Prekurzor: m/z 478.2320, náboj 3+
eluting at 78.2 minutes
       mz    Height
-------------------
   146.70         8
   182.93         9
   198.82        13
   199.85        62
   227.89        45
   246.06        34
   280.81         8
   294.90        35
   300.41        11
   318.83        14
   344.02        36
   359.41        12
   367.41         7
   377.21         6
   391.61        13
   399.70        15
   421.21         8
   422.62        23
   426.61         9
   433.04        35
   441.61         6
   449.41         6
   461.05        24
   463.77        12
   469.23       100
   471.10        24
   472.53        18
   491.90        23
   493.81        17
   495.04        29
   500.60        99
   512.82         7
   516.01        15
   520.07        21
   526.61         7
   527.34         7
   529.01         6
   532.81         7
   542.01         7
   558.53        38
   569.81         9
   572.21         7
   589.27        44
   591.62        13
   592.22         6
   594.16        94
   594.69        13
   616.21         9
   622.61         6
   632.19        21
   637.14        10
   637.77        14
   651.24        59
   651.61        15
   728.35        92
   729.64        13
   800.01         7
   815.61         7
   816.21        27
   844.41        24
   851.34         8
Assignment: MGEDGKLLPMDVK
Reliability: 99%
PTMs: none | Formula: C61H105N15O20S2 | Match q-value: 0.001 | Taxon: Desulfobacula toluolica | Order not shown by the fragments: G5-K6, M10-D11, V12-K13
Matched peaks: 500.60 is y9(2+) | 594.16 is b11(2+) | 651.24 is y12(2+) | 589.27 is y5 | 558.53 is y10(2+) | 433.04 is b4 | 246.06 is y2 | 471.10 is b9(2+) | 844.41 is b8 | 422.62 is b8(2+) | 491.90 is y9-18(2+) or y4 | 815.61 is y7 | 572.21 is y5-17 | 622.61 is y11(2+)

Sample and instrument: Source organism: Desulfobacula toluolica Tol2. Conditions of this sample: strain: Tol2; material: cells. Proteins were cut into peptides with trypsin. Measurements were performed with Bruker Daltonics amaZon series as the instrument. The fragment scans are low resolution (about ±0.5 m/z).